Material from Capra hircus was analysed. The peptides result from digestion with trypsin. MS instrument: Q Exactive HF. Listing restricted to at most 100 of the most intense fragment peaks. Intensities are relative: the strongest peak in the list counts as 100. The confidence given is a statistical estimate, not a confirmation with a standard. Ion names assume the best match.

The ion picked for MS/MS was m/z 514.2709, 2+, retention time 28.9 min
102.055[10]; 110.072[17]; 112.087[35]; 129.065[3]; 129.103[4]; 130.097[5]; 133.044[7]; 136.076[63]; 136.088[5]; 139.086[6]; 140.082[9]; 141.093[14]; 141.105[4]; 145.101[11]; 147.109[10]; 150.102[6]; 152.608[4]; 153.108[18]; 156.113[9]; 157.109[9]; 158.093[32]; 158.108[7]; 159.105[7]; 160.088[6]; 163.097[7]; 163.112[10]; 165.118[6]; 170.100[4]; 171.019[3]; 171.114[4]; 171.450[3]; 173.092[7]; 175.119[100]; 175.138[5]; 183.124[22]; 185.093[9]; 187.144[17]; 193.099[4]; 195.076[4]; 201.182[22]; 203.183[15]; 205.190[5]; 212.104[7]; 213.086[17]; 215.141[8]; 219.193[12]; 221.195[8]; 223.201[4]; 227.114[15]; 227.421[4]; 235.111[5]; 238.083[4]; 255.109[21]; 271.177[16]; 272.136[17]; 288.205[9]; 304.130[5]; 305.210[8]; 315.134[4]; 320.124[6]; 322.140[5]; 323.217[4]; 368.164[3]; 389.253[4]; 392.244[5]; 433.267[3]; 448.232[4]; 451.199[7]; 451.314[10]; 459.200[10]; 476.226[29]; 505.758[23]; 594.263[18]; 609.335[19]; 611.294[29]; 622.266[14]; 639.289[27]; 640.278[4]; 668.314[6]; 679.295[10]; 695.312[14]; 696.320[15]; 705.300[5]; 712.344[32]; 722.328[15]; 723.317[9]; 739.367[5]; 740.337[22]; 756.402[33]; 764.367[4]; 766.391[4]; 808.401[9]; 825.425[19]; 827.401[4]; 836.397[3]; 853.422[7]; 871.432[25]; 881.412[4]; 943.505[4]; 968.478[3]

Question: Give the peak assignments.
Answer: 175.12 y1 +R, 288.21 y2 +L, 389.25 y3 +T, 609.34 y5 +GY, 756.40 y6 +F, 871.43 y7 +D, 272.14 b2 +RD, 476.23 b4 +FG, 639.29 b5 +Y, 740.34 b6 +T, 853.42 b7 +L, 157.11 y1-H2O, 158.09 y1-NH3, 271.18 y2-NH3, 255.11 b2-NH3, 459.20 b4-NH3, 622.27 b5-NH3, 722.33 b6-H2O, 723.32 b6-NH3, 836.40 b7-NH3, 448.23 a4, 611.29 a5, 712.34 a6, 825.43 a7, 505.76 parent-NH3++, 187.14 internal TL-CO, 215.14 internal TL, 304.13 internal GYT-H2O, 320.12 internal DFG, 322.14 internal GYT, 112.09 R-NH3 immonium, 136.08 Y immonium

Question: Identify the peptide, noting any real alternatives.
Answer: RDFGYTLR
Probability correct: 0.99

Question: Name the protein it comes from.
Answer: Serpin domain-containing protein (A0A8C2Y0H4), residues 314 to 321.